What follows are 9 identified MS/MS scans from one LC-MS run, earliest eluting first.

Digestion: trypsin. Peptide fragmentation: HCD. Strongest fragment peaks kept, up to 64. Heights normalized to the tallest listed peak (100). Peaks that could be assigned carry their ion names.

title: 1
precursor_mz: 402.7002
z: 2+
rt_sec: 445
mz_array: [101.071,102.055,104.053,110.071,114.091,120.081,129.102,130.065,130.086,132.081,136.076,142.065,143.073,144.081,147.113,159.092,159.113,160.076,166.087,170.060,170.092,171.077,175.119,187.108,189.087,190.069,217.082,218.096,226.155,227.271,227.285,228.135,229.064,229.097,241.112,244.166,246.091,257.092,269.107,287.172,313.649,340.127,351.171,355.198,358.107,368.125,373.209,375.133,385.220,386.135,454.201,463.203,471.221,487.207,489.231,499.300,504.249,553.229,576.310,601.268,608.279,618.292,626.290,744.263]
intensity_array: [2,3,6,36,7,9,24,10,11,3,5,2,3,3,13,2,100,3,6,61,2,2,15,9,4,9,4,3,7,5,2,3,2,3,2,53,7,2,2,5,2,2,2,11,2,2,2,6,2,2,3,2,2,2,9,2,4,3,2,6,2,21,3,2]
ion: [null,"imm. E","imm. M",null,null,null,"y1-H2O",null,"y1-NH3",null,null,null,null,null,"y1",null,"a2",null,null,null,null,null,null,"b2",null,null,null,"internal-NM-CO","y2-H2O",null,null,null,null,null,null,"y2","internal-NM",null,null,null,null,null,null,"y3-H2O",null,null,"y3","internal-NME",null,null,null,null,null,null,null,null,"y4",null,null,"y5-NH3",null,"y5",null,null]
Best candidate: SVNMEPK, 99%
Calculated mass: 803.3847 Da

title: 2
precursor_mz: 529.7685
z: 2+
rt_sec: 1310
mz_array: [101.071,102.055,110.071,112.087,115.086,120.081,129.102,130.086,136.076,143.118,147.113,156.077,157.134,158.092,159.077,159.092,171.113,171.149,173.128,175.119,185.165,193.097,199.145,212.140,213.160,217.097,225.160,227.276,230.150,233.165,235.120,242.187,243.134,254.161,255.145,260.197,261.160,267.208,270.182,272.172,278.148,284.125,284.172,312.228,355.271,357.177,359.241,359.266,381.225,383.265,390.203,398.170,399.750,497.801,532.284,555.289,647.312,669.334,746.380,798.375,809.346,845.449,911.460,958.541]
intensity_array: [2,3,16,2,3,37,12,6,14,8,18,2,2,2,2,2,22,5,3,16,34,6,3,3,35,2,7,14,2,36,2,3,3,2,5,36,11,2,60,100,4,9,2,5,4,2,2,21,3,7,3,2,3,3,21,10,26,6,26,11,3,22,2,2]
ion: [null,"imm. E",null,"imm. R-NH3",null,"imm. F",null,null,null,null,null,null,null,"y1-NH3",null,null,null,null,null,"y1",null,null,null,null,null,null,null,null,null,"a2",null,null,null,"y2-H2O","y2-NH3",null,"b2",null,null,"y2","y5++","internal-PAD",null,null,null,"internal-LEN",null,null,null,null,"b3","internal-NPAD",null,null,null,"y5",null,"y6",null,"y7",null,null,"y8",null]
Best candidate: FLENPADPR, 99%
Calculated mass: 1057.5193 Da

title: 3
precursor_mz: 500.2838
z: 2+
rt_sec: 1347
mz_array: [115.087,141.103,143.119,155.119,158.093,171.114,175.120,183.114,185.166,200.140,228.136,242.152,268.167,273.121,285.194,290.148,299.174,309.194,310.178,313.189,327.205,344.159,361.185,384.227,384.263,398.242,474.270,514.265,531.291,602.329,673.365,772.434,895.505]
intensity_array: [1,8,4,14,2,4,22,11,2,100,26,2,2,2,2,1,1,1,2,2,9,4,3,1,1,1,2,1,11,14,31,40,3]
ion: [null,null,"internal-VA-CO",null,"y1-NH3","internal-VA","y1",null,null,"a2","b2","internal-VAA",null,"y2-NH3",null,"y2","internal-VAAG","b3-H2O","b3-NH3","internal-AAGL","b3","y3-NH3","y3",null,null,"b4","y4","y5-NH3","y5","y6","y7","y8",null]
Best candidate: NIVAAGLADR, 99%
Calculated mass: 998.5509 Da

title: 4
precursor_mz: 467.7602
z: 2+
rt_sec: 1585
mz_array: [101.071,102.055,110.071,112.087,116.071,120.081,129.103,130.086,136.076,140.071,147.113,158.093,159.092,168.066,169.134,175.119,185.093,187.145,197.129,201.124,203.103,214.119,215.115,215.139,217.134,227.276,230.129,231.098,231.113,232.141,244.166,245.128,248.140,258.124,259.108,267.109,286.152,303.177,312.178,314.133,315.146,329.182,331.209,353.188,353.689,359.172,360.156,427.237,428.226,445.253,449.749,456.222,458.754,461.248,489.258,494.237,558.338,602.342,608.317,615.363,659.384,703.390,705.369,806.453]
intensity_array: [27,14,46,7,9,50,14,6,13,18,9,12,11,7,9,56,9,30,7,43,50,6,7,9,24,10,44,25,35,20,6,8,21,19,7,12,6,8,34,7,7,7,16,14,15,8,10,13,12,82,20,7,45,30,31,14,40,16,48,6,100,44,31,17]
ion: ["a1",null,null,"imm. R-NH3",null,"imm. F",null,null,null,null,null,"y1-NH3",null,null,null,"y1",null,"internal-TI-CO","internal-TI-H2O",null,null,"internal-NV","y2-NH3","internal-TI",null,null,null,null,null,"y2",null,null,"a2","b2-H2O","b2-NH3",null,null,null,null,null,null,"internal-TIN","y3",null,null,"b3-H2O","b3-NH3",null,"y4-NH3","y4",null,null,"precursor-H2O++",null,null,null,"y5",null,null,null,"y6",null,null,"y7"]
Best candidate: QFTINVGR, 99%
Calculated mass: 933.5032 Da

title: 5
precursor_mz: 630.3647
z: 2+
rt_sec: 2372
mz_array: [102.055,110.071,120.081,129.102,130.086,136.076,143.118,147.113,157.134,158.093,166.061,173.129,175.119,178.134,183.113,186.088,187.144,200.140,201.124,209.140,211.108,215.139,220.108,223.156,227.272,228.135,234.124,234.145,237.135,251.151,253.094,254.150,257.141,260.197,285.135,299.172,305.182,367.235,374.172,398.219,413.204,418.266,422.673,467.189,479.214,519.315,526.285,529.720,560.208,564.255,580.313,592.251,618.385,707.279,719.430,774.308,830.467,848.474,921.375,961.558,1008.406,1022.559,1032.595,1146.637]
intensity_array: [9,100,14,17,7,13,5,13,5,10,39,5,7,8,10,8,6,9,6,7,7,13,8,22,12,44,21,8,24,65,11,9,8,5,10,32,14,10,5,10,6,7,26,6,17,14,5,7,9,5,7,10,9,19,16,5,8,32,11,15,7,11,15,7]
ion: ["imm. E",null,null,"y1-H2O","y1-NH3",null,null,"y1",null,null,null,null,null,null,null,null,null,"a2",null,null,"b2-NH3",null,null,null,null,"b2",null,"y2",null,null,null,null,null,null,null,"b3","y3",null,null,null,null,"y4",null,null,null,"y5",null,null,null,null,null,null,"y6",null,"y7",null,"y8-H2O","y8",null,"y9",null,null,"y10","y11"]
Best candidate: INALETVTIASK, 99%
Calculated mass: 1258.7133 Da

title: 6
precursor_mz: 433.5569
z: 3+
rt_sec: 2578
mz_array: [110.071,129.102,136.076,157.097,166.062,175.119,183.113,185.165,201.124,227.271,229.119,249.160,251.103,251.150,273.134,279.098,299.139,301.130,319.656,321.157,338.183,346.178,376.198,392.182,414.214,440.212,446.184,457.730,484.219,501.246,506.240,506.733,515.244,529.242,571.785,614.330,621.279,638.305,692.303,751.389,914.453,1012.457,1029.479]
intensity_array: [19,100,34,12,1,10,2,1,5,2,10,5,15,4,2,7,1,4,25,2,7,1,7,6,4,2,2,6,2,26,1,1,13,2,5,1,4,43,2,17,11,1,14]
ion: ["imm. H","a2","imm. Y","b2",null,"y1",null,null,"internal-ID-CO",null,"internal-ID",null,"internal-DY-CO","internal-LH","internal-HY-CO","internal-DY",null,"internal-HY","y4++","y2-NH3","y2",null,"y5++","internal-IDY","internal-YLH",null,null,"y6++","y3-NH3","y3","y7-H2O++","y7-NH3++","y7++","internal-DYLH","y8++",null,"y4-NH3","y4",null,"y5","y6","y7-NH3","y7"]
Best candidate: GVIDYLHYYR, 99%
Calculated mass: 1297.6455 Da

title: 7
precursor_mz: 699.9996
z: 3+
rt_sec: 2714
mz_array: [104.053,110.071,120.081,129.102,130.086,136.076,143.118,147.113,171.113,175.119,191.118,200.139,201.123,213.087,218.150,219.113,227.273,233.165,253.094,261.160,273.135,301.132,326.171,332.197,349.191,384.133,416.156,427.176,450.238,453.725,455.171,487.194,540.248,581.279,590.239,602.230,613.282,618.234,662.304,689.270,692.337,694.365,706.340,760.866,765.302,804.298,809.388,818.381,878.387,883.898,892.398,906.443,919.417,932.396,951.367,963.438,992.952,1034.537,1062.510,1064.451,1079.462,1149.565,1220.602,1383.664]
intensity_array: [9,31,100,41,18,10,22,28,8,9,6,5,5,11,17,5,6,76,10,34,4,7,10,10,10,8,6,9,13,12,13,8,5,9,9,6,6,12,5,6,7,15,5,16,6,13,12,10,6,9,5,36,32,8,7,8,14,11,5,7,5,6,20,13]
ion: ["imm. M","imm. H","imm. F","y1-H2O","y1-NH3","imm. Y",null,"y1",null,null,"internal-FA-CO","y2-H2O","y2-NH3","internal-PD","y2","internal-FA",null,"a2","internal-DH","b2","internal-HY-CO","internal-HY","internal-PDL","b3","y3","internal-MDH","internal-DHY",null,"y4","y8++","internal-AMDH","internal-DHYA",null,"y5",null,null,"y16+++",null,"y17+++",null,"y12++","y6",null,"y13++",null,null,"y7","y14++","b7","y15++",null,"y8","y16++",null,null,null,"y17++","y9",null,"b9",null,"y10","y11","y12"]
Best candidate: LFAMDHYADKPDLMTMAK, 99%
Calculated mass: 2096.9733 Da

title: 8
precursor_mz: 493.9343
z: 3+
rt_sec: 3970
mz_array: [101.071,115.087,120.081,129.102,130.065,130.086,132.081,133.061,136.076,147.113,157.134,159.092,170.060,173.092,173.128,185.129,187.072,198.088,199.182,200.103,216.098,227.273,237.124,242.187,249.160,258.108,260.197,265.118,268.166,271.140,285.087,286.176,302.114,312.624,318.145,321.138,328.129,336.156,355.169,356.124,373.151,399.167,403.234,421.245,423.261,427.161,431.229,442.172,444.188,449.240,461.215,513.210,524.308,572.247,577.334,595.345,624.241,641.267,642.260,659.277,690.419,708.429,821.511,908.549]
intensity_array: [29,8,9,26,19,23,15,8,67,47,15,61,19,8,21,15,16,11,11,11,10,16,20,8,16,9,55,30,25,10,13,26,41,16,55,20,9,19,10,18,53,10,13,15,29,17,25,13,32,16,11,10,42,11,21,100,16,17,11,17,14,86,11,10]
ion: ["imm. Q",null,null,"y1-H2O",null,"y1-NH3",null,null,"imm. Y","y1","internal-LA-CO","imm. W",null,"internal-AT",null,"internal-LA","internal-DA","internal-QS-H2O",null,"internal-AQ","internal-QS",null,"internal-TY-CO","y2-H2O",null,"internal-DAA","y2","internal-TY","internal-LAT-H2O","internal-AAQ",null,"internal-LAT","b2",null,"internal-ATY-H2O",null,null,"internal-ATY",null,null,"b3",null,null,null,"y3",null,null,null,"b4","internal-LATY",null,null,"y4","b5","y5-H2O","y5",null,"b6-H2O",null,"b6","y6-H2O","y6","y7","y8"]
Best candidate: WDAAQSLLATYIK, 99%
Calculated mass: 1478.7769 Da

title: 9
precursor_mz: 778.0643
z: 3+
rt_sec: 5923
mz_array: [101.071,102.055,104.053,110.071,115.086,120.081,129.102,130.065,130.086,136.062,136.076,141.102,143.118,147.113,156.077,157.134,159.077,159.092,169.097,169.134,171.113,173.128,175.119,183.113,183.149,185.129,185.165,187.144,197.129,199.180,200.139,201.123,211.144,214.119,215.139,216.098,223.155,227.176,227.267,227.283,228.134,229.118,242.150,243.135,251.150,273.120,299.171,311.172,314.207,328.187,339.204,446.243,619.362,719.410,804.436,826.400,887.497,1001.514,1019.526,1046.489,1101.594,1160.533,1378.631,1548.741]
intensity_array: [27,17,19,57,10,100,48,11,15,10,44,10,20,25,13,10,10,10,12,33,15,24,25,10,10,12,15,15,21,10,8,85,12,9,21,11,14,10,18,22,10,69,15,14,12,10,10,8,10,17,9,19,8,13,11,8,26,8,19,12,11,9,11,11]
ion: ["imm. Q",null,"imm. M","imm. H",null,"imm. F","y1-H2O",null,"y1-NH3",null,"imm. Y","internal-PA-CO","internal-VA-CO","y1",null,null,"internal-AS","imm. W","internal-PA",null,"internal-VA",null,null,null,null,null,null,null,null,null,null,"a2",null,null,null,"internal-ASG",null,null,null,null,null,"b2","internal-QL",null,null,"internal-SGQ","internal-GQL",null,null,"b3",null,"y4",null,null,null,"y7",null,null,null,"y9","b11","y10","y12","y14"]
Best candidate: DLVASGQLGIFANGYWGHPAMK, 90%
Calculated mass: 2331.1470 Da